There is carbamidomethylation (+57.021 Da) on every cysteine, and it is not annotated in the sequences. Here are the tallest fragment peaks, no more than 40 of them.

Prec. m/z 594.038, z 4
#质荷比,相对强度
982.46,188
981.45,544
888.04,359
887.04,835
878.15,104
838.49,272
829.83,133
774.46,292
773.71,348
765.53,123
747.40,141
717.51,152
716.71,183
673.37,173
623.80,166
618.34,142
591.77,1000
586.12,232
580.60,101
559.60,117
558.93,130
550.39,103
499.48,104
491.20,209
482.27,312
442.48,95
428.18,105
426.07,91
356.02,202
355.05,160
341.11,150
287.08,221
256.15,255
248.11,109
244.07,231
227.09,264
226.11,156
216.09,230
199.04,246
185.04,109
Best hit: NEDNGAPENSVEK(+8.01)PHEK(+8.01)PEAR(+10.01)
How sure: 99%
Elemental formula: C78[13C]18H151N23[15N]8O38
Monoisotopic mass: 2372.1203 Da
Order not fixed by the main ion series: N1-E2, D3-A6, N9-S10, E12-K13, P14-H15, P18-E19
Fragment assignments: 185.04 = y1 | 216.09 = a2 | 226.11 = b2-H2O | 227.09 = b2-NH3 | 244.07 = b2 | 256.15 = y2 | 341.11 = b3-H2O | 482.27 = y4 | 491.20 = y8 2+ | 559.60 = y14 3+ or y9 2+ | 591.77 = y15 3+ | 618.34 = y5 | 623.80 = y10 2+ | 673.37 = y11 2+ | 747.40 = y6 | 773.71 = y13 2+ | 838.49 = y14 2+ | 878.15 = y15-H2O 2+ or b16 2+ | 887.04 = y15 2+ | 981.45 = y8 | 982.46 = y8 isotope

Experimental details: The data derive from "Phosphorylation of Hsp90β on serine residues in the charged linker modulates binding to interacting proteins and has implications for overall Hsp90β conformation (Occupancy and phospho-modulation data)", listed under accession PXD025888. Biological source: Homo sapiens. Source instrument: Orbitrap Fusion. Fragment tolerance: 0.5 m/z.